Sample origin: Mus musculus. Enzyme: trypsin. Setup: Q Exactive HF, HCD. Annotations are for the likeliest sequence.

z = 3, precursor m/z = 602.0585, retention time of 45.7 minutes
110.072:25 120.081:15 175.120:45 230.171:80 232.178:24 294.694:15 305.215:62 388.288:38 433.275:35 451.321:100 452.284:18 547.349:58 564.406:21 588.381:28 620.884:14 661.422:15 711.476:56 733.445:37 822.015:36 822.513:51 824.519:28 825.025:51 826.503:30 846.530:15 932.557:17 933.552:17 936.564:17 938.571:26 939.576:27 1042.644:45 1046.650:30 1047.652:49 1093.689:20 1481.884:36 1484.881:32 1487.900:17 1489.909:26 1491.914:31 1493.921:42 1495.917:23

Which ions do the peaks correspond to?
451.321 y1 +K(tmtpro), 564.406 y2 +L, 711.476 y3 +F, 826.503 y4 +D, 433.275 b1 +(tmtpro)-Q, 1093.689 b4 +K(tmtpro)LD, 547.349 b4^2, 620.884 b5^2 +F, 661.422 int K(tmtpro)LD, 120.081 imm F, 305.215 tag ion

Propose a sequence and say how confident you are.
(tmtpro)-QK(tmtpro)LDFLK(tmtpro)
Reliability: almost certain, 99%

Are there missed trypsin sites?
Uncut after K2; total 1.

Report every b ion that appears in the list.
b1, b4 and b5.

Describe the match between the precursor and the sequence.
Taking 602.0553 as the calculated m/z, the error equals +5.4 ppm.